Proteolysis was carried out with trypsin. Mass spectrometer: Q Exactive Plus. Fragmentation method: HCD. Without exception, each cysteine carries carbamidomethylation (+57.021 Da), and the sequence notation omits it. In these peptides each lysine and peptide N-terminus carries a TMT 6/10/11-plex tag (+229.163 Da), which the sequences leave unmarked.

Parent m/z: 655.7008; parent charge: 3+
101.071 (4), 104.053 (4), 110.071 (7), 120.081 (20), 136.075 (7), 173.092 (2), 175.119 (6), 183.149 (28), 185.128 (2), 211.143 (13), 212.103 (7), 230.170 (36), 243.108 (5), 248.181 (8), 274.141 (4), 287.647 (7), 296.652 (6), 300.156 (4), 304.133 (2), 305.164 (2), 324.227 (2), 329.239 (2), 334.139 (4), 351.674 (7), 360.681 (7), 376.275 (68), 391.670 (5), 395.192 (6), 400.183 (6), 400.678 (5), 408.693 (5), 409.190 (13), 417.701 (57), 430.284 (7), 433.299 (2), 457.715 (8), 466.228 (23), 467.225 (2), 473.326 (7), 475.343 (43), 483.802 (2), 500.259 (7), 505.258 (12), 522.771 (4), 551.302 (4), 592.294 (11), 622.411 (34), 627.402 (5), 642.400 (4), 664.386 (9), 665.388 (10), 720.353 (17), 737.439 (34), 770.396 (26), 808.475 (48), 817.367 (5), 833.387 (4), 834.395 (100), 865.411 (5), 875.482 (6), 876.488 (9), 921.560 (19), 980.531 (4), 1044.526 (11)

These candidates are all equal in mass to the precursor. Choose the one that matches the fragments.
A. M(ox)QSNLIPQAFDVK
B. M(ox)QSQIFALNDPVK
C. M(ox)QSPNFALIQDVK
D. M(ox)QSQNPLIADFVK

Choice D (M(ox)QSQNPLIADFVK). Series b and y, matched ions: 6 for A, 5 for B, 4 for C and 11 for D.

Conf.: 0.99
Peak assignments: 101.071 = immonium Q, 104.053 = immonium M, 120.081 = immonium F, 183.149 = int. PL-CO, 185.128 = int. IA, 211.143 = int. PL, 212.103 = int. NP, 230.170 = tag ion, 243.108 = int. QN, 300.156 = int. IAD, 324.227 = int. PLI, 334.139 = int. ADF, 376.275 = y1+, 475.343 = y2+, 505.258 = b2+, 592.294 = b3+, 622.411 = y3+, 720.353 = b4+, 737.439 = y4+, 770.396 = b5-CH4SO+, 808.475 = y5+, 817.367 = b5-NH3+, 834.395 = b5+, 921.560 = y6+, 980.531 = b7-CH4SO+, 1044.526 = b7+